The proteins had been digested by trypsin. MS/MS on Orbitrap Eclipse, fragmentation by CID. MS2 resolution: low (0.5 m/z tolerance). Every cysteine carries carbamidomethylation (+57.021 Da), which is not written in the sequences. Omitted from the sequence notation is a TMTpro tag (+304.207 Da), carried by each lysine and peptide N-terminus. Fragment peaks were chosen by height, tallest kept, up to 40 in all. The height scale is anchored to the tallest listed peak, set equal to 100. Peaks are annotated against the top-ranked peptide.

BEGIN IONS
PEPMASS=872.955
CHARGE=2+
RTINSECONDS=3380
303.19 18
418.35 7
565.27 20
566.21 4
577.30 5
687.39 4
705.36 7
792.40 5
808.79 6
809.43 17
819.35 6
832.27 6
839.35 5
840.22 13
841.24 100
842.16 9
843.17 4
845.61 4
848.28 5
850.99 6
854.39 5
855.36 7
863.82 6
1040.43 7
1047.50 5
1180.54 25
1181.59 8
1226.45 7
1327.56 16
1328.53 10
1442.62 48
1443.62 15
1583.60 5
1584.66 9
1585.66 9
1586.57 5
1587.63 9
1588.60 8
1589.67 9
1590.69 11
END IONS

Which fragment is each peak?
303.19 [y2], 565.27 [y4], 566.21 [y4 iso1], 687.39 [b4-H2O], 705.36 [b4], 792.40 [b5], 848.28 [y7-H2O], 863.82 [precursor-H2O 2+], 1040.43 [y9], 1047.50 [b8-H2O], 1180.54 [b9], 1181.59 [b9 iso1], 1226.45 [y11], 1327.56 [y12 or b10], 1442.62 [b11], 1443.62 [b11 iso1]

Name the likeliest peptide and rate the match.
LTSVSSSVDFDQR
Confidence: very high, 99%

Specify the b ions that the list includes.
b4, b5, b9 and b11.

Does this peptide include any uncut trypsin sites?
No, none.